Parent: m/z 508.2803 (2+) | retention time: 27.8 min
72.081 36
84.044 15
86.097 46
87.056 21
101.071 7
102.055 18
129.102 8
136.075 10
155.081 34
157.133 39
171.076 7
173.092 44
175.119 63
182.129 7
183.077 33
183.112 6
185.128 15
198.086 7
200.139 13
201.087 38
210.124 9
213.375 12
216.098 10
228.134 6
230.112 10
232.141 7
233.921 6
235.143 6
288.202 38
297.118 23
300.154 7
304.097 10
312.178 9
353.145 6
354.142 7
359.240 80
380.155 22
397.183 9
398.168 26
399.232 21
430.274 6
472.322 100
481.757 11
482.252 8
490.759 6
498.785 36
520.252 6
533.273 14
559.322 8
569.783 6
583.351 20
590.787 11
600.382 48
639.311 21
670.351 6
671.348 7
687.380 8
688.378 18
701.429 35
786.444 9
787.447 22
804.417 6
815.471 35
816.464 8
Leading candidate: EANTQLAIR
Posterior probability: 99%
Formula: C42H74N14O15; Monoisotopic mass: 1014.5458 Da; Explained intensity: 65%; Backbone bonds with an ion: 7 of 8
Fragment matches: y4 (472.322) | y3 (359.240) | y1 (175.119) | y5 (600.382) | immonium L/I (86.097) | a2 (173.092) | internal LA-CO (157.133) | y2 (288.202) | b2 (201.087) | y6 (701.429) | y7 (815.471) | b2-H2O (183.077) | b4-H2O (398.168) | b3-H2O (297.118) | y7-H2O^2+ (399.232) | b6-H2O (639.311) | immonium N (87.056) | y5-NH3 (583.351) | a1 (102.055) | internal LA (185.128) | immonium E-H2O (84.044) | internal NT (216.098) | internal TQ (230.112) | immonium Q (101.071) | internal NT-H2O (198.086)
Probable second peptide in the scan: QVVQEVVGR, 2+, precursor 507.29. Ions: b2 (228.134) | y2 (232.141) | y4 (430.274) | y5 (559.322) | y6 (687.380) | y7 (786.444)

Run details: Origin (species): Maribacter sp. MAR_2009_72. Cleaved with trypsin. Measured on Q Exactive HF (HCD).